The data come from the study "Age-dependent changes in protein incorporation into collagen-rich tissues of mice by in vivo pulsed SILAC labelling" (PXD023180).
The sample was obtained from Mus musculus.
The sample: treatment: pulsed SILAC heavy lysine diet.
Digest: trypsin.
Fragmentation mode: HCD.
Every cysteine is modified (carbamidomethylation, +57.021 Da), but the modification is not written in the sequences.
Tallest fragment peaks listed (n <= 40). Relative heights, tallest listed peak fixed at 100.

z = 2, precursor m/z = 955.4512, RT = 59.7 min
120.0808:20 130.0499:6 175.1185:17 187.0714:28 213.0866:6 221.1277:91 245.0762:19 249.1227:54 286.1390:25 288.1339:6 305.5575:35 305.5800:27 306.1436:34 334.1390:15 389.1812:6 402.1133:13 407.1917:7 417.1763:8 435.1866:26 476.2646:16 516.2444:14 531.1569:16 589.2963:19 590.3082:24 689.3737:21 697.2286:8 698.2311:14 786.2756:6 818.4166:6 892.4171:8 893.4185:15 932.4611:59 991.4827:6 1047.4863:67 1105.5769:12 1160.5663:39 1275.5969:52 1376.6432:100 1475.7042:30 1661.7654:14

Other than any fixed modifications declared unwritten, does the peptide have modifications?
No reportable modification.

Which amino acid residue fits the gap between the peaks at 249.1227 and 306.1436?
A difference of 57.0209 is observed; it matches glycine (G), residue mass 57.0215.

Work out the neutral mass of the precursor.
1908.888 Da; that is (m/z − 1.00728) times 2.

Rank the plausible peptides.
#1 TFGEVTDLDNEVNGMLR, 0.99

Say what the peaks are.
[(120.0808, "F immonium"), (175.1185, "y1"), (187.0714, "internal GE"), (221.1277, "a2"), (249.1227, "b2"), (286.1390, "internal GEV"), (288.1339, "b3-H2O"), (306.1436, "b3"), (334.1390, "internal FGE"), (407.1917, "a4"), (417.1763, "b4-H2O"), (435.1866, "b4"), (476.2646, "y4"), (516.2444, "b5-H2O"), (590.3082, "y5"), (689.3737, "y6"), (818.4166, "y7"), (932.4611, "y8"), (1047.4863, "y9"), (1160.5663, "y10"), (1275.5969, "y11"), (1376.6432, "y12"), (1475.7042, "y13"), (1661.7654, "y15")]

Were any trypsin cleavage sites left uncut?
There are none.

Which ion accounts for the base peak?
The ion at m/z 1376.6432 is y12, corresponding to the last 12 residues (TDLDNEVNGMLR), charge 1+.

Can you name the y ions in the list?
y1, y4, y5, y6, y7, y8, y9, y10, y11, y12, y13 and y15.